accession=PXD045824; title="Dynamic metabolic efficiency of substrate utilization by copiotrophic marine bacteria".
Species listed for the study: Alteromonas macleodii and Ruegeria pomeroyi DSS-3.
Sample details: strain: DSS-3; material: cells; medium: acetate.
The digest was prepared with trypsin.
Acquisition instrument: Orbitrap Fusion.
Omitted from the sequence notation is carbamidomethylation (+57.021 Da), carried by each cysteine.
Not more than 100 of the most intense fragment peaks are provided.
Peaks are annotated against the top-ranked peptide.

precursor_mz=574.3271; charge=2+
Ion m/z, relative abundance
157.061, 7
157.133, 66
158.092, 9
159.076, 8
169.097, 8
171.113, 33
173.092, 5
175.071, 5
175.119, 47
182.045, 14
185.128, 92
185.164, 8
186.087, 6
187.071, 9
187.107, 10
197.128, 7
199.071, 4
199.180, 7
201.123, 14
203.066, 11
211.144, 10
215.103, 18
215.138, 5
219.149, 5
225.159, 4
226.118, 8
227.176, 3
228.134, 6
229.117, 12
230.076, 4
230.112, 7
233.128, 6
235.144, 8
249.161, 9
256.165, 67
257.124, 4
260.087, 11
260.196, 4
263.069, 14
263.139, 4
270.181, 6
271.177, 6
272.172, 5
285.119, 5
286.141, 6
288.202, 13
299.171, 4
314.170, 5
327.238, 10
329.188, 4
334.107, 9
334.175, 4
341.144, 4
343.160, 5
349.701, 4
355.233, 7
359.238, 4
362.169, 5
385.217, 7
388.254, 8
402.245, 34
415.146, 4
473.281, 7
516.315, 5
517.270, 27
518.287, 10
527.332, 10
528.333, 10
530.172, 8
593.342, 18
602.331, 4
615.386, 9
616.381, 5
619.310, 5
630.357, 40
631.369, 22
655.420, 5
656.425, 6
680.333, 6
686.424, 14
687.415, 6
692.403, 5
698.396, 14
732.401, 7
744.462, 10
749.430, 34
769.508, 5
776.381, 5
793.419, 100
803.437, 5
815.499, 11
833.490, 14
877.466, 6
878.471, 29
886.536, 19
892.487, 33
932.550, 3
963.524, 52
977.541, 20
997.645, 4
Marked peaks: 157.133 is a2, 158.092 is y1-NH3, 171.113 is int(AV), 175.119 is y1, 185.128 is b2, 201.123 is int(ID-CO), 228.134 is int(NL), 229.117 is int(ID), 230.076 is int(DN), 235.144 is int(VY-CO), 256.165 is b3, 263.139 is int(VY), 271.177 is y2-NH3, 288.202 is y2, 327.238 is a4, 334.175 is int(AVY), 343.160 is int(IDN), 355.233 is b4, 385.217 is y3-NH3, 402.245 is y3, 517.270 is y4, 630.357 is y5, 793.419 is y6, 892.487 is y7, 963.524 is y8
ID: ALAVYIDNLR
Chance of being right: 0.99
Modified residues: none | Chemical formula: C52H86N14O15 | Monoisotopic mass: 1146.6397 Da | Error: -0.1 ppm | Explained intensity: 52% | Bond coverage: 8 of 9 | From protein: Monooxygenase, putative (SPO3692, Q5LM72) | Protein's organism: Ruegeria pomeroyi | Observed mass: 1146.640 Da | Order not fixed by the main ion series: A1-L2
Probable second peptide in the scan: VDVFAVQGALK [z=2] - 215.103 is b2, 260.196 is y2, 314.170 is b3, 388.254 is y4, 516.315 is y5, 833.490 is y8, 932.550 is y9